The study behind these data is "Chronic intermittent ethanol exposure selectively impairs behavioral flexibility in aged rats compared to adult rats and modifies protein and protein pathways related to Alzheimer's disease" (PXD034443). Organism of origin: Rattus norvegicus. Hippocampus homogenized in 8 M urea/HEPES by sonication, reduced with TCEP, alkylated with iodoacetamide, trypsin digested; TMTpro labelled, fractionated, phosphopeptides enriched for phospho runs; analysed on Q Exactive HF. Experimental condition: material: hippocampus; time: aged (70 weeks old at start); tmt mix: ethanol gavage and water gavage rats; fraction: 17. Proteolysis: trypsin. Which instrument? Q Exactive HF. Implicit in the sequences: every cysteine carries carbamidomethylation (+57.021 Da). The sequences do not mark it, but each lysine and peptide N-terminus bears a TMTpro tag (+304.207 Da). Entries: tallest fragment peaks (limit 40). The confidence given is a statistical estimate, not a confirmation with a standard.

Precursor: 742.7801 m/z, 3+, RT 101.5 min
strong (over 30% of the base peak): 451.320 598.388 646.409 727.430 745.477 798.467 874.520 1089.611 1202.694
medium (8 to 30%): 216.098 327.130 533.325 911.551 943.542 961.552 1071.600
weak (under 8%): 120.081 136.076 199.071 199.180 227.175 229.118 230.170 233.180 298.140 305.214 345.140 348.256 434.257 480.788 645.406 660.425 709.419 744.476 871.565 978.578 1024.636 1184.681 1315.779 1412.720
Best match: EVLVESQLLLAEFK
ID confidence: very strong, 99%
Modifications: only the fixed ones
Elemental formula: C91[13C]14H174N18[15N]4O29
Theoretical neutral mass: 2225.3168 Da
Mass error: +0.7 ppm
Matched intensity: 92%
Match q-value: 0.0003
Observed mass: 2225.318 Da
Order not fixed by the main ion series: none
Peak assignments:
451.32 y1 +K
598.39 y2 +F
727.43 y3 +E
798.47 y4 +A
911.55 y5 +L
1024.64 y6 +L
434.26 b1 +E
533.33 b2 +V
646.41 b3 +L
745.48 b4 +V
874.52 b5 +E
961.55 b6 +S
1089.61 b7 +Q
1202.69 b8 +L
1315.78 b9 +L
709.42 y3-18
943.54 b6-18
1071.60 b7-18
1184.68 b8-18
199.18 internal LL-28
216.10 internal SQ
227.18 internal LL
229.12 internal VE
327.13 internal ESQ-18
345.14 internal ESQ
120.08 immonium F
305.21 whole tag